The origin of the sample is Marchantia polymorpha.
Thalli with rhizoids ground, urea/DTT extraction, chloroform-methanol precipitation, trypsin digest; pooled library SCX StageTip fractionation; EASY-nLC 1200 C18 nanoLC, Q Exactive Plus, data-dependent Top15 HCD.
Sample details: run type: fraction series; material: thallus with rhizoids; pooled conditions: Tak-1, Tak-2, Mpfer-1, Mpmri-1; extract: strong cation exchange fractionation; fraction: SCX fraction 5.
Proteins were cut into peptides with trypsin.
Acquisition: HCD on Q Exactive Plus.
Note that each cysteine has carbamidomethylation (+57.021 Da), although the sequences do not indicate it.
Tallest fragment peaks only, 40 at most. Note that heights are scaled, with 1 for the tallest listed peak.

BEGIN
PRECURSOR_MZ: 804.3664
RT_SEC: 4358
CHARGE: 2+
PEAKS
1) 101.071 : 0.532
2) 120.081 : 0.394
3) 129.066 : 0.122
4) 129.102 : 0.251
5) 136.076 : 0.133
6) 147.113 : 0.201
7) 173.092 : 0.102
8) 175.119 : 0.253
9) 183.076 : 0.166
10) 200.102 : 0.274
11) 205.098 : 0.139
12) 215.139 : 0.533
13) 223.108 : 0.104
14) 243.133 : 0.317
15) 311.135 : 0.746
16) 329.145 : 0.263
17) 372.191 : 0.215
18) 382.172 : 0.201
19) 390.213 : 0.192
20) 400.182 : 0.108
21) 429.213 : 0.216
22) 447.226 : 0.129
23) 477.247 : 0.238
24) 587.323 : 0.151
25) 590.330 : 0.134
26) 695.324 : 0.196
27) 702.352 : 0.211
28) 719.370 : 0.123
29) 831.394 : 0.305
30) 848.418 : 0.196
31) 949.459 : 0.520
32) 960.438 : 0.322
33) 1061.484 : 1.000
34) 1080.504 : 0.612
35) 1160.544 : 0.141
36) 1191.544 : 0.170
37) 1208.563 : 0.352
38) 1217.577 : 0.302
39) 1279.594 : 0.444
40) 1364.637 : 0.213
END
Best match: EAQAQMTEELSGWK
Probability: 0.90
Close rivals: nothing close
Molecular formula: C68H106N18O25S | Theoretical neutral mass: 1606.7297 Da | Precursor mass error: -7.1 ppm | Matched intensity: 58% | Measured neutral mass: 1606.718 Da | Order not fixed by the main ion series: E1-Q3, G12-W13
Explained peaks: b3-H2O at 311.14, y9 at 1080.50, immonium Q at 101.07, y8 at 949.46, y11 at 1279.59, y10 at 1208.56, y7-NH3 at 831.39, int. AQ at 200.10, b3 at 329.15, y1-H2O at 129.10, y4 at 477.25, y6-NH3 at 702.35, y1 at 147.11, b4-H2O at 382.17, y12-H2O++ at 695.32, y7 at 848.42, y3 at 390.21, y10-NH3 at 1191.54, b2-H2O at 183.08, y5 at 590.33, y6 at 719.37, b4 at 400.18, a2 at 173.09
Probably co-isolated: EIFGVTEEDANNIR, charge 2, m/z 803.89; its peaks: y1 at 175.12, b2 at 243.13, b4 at 447.23, y5 at 587.32, y8 at 960.44, y9 at 1061.48, y11 at 1217.58, y12 at 1364.64